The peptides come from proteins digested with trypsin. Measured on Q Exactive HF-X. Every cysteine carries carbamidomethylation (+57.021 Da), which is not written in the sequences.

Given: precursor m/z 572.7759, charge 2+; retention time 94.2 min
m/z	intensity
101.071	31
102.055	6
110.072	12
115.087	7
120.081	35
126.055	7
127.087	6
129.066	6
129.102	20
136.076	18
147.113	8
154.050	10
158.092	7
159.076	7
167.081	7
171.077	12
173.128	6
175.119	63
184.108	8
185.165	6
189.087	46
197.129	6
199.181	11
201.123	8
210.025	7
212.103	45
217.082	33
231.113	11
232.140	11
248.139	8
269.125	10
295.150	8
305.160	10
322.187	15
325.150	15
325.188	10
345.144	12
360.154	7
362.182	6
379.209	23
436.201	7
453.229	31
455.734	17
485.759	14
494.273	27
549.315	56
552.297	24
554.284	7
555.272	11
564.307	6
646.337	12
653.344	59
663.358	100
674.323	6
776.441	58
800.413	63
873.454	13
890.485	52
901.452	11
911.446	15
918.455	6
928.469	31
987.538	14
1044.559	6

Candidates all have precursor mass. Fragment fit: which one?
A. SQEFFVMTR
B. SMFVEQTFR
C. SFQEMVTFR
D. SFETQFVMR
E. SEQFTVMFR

Option E.

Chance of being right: 99%
Peak labels: y1 at 175.119, y2 at 322.187, y3 at 453.229, y4 at 552.297, y5 at 653.344, y6 at 800.413, y7 at 928.469, b2 at 217.082, b3 at 345.144, y1-NH3 at 158.092, y2-NH3 at 305.160, y3-NH3 at 436.201, y7-NH3 at 911.446, y7-H2O^2 at 455.734, a2 at 189.087, immonium Q at 101.071, immonium E at 102.055, immonium F at 120.081